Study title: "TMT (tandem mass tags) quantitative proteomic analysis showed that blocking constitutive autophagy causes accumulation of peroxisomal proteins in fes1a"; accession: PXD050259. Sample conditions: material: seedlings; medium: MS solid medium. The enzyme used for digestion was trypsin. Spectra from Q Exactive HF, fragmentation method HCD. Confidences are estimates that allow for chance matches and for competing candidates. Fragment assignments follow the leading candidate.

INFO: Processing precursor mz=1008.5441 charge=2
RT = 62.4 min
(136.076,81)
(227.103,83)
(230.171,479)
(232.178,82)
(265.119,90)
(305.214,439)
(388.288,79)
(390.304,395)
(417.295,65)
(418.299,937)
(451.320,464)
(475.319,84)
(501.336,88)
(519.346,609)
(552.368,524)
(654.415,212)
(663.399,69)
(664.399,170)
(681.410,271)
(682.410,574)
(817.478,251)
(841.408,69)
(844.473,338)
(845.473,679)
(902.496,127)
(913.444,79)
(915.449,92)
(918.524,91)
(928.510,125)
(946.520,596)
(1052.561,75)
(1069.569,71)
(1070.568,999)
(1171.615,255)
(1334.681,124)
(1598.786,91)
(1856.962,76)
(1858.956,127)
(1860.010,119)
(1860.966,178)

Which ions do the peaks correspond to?
451.320 y1 +K(tmtpro), 552.368 y2 +T, 681.410 y3 +E, 844.473 y4 +Y, 1070.568 y6 +PE, 1171.615 y7 +T, 1334.681 y8 +Y, 1598.786 y10 +TY, 418.299 b1 +(tmtpro)-L, 519.346 b2 +T, 682.410 b3 +Y, 845.473 b4 +Y, 946.520 b5 +T, 663.399 y3-H2O, 1052.561 y6-H2O, 501.336 b2-H2O, 664.399 b3-H2O, 928.510 b5-H2O, 390.304 a1, 654.415 a3, 817.478 a4, 918.524 a5, 227.103 PE internal, 265.119 TY internal, 136.076 imm Y, 305.214 tag ion

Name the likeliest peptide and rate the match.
{"(tmtpro)-LTYYTPEYETK(tmtpro)": "99%"}

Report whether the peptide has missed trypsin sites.
None.

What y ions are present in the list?
y1, y2, y3, y4, y6, y7, y8 and y10.